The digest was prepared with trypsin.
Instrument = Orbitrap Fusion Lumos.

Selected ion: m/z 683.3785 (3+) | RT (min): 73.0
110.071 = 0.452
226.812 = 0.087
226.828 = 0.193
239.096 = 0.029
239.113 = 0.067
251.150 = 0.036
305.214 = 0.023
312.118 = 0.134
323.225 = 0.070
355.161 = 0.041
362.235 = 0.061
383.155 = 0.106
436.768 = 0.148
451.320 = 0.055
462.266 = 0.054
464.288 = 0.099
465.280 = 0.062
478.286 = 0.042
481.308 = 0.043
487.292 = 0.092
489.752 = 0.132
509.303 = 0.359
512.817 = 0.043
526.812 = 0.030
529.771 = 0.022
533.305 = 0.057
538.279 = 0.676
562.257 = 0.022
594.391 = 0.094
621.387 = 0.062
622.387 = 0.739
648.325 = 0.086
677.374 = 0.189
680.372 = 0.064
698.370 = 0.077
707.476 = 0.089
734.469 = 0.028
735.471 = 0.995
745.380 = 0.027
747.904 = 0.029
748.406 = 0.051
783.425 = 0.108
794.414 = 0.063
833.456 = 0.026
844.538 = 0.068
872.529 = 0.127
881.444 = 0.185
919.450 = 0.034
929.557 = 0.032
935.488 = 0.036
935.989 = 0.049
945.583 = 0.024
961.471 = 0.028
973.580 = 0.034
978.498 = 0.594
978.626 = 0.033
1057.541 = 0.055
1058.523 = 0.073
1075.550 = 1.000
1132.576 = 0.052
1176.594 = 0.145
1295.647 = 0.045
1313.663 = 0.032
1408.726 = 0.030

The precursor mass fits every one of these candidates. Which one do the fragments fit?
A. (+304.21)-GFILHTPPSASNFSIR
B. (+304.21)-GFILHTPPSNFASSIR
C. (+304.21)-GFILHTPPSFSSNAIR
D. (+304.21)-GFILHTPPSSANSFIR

Option B, (+304.21)-GFILHTPPSNFASSIR.

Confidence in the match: almost certain
Labelled peaks:
m/z 462.266: y4
m/z 533.305: y5
m/z 680.372: y6
m/z 794.414: y7
m/z 881.444: y8
m/z 978.498: y9
m/z 489.752: y9(2+)
m/z 1075.550: y10
m/z 538.279: y10(2+)
m/z 1176.594: y11
m/z 1313.663: y12
m/z 362.235: b1
m/z 509.303: b2
m/z 622.387: b3
m/z 735.471: b4
m/z 872.529: b5
m/z 436.768: b5(2+)
m/z 973.580: b6
m/z 487.292: b6(2+)
m/z 961.471: y9-17
m/z 1057.541: y10-18
m/z 1058.523: y10-17
m/z 529.771: y10-17(2+)
m/z 1295.647: y12-18
m/z 648.325: y12-18(2+)
m/z 1408.726: y13-18
m/z 478.286: b6-18(2+)
m/z 526.812: b7-18(2+)
m/z 481.308: a2
m/z 594.391: a3
m/z 707.476: a4
m/z 844.538: a5
m/z 945.583: a6
m/z 677.374: p-18(3+)
m/z 239.113: int(HT)
m/z 251.150: int(LH)
m/z 465.280: int(ILHT)
m/z 110.071: immonium H
m/z 305.214: cleaved tag